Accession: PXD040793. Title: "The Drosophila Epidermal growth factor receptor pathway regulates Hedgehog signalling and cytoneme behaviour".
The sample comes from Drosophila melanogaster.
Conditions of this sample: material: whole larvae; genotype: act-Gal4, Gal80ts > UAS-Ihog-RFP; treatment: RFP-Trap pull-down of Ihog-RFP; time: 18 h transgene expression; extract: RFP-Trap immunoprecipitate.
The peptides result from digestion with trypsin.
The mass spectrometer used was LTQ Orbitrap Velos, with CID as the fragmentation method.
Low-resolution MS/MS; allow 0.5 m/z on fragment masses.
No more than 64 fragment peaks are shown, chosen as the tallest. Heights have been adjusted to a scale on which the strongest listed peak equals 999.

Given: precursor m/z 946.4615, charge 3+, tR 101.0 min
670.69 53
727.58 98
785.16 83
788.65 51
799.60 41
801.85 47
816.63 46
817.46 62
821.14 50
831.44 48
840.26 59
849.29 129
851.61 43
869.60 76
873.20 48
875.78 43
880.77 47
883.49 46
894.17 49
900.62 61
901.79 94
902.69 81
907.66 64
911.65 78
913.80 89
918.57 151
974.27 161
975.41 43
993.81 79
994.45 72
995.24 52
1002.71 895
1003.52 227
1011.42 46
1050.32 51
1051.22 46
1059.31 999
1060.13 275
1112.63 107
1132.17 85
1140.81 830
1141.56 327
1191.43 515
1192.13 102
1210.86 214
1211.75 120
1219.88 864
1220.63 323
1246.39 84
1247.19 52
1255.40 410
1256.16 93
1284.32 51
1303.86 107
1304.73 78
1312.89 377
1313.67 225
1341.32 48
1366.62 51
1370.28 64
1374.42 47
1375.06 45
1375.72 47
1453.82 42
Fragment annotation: 727.58 (y12^2), 785.16 (y13^2), 817.46 (b8-NH3), 849.29 (y14^2), 994.45 (b9), 1002.71 (y16^2), 1059.31 (y17^2), 1140.81 (y18^2), 1191.43 (y19^2), 1210.86 (y20-H2O^2), 1219.88 (y20^2), 1246.39 (y21-H2O^2), 1255.40 (y21^2), 1303.86 (y22-H2O^2), 1312.89 (y22^2), 1453.82 (y12)
Suggested sequence: VNDAGTYIC(+57.02)FQDNGVRPALEH(+57.02)YIK
How sure: less likely
Other contenders: VNDAGTYIC(+57.02)FQDNGVRPALE(+57.02)HYIK (less likely)
Localization is not certain.